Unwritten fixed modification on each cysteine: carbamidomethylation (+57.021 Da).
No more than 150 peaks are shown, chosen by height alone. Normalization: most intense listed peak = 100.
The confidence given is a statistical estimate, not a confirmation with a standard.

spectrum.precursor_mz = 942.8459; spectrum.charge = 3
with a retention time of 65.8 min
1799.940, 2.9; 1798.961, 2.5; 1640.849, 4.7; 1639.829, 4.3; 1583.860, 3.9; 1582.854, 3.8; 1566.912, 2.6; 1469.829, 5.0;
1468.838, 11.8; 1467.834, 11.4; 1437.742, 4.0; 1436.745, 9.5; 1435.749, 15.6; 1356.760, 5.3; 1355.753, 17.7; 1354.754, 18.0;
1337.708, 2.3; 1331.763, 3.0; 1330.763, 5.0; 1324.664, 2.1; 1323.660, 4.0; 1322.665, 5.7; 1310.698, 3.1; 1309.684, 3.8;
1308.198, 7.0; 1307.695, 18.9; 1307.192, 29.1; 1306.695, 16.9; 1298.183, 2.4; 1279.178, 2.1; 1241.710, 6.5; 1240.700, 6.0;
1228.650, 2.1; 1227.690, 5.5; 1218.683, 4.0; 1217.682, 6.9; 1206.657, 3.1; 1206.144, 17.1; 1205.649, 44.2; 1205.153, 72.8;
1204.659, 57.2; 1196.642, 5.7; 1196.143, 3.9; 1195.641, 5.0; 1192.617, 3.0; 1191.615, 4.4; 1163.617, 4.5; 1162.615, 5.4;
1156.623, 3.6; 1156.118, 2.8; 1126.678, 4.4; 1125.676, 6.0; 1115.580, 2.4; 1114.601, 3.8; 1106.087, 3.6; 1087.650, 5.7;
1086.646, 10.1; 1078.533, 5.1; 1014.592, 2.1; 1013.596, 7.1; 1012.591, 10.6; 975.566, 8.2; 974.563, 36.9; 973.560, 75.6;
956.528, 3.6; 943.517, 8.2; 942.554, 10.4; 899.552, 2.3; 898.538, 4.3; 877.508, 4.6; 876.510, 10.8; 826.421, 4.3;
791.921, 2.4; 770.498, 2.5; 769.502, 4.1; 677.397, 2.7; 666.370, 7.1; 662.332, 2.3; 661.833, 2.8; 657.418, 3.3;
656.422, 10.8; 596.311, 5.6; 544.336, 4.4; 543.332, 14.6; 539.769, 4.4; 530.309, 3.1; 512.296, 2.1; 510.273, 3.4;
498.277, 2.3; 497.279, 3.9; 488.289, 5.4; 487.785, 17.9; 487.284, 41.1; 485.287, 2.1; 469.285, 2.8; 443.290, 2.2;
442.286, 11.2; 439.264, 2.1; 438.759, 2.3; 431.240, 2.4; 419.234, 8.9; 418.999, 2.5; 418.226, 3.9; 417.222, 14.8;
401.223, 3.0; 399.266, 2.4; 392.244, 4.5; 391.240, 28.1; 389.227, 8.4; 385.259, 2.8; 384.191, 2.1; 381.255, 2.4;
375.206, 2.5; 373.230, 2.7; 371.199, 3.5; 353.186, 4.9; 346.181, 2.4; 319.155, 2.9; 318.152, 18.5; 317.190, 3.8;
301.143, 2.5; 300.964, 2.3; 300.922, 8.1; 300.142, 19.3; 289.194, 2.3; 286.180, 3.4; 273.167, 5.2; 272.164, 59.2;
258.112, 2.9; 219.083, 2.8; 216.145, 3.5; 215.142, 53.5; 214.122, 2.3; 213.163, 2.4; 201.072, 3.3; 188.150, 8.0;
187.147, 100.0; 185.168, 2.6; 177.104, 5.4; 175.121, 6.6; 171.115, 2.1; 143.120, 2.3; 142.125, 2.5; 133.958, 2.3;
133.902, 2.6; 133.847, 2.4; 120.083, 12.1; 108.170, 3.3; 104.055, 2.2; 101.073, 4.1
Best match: TIGFPTANILTDHDLMLPPIGVYATR
Estimated probability: 0.90
Alternatives: -
Mods: none; Elemental formula: C129H204N32O37S; Theoretical neutral mass: 2825.4786 Da; Error: +13.2 ppm; Intensity explained: 64%; Backbone bonds with an ion: 14 of 25; Neutral mass: 2825.516 Da
Assigned peaks: 104.06 imm(M), 120.08 imm(F), 143.12 int. IG-CO, 171.12 int. IG, 175.12 y1, 187.15 a2, 188.15 a2+i, 215.14 b2, 216.15 b2+i, 272.16 b3, 273.17 b3+i, 346.18 int. FPT, 384.19 int. PTAN, 391.24 a4, 392.24 a4+i, 401.22 b4-H2O, 419.23 b4, 438.76 y8^2, 439.26 y8^2+i, 487.28 y9^2, 487.79 y9^2+i, 488.29 y9^2+2i, 497.28 int. PTANI, 510.27 y4, 666.37 y6, 791.92 y14^2, 876.51 y8, 877.51 y8+i, 956.53 y9-NH3, 973.56 y9, 974.56 y9+i, 975.57 y9+2i, 1086.65 y10, 1087.65 y10+i, 1156.12 y21^2, 1156.62 y21^2+i, 1195.64 y22-H2O^2, 1196.14 y22-H2O^2+i, 1196.64 y22-H2O^2+2i, 1204.66 y22^2, 1205.15 y22^2+i, 1205.65 y22^2+2i, 1206.14 y22^2+3i, 1217.68 y11, 1218.68 y11+i, 1306.70 y24^2, 1307.19 y24^2+i, 1307.70 y24^2+2i, 1308.20 y24^2+3i, 1330.76 y12, 1331.76 y12+i, 1582.85 y14, 1583.86 y14+i, 1798.96 y16
Looks chimeric with: MSVVINDLNEIITGPLR [z=2] - 219.08 b2, 318.15 b3, 385.26 y3, 417.22 b4, 442.29 y4, 530.31 b5, 543.33 y5, 656.42 y6, 769.50 y7, 1012.59 y9, 1125.68 y10, 1240.70 y11, 1354.75 y12, 1467.83 y13, 1566.91 y14

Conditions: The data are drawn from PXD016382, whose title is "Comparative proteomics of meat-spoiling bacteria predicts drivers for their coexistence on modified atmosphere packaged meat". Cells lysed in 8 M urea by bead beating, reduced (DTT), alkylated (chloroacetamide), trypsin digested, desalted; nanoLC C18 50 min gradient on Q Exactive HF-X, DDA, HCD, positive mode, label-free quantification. Sample details: material: bacterial cells; medium: meat simulation medium; time: exponential growth phase. Protein cleavage by trypsin. MS instrument: Q Exactive HF-X | fragmentation: HCD.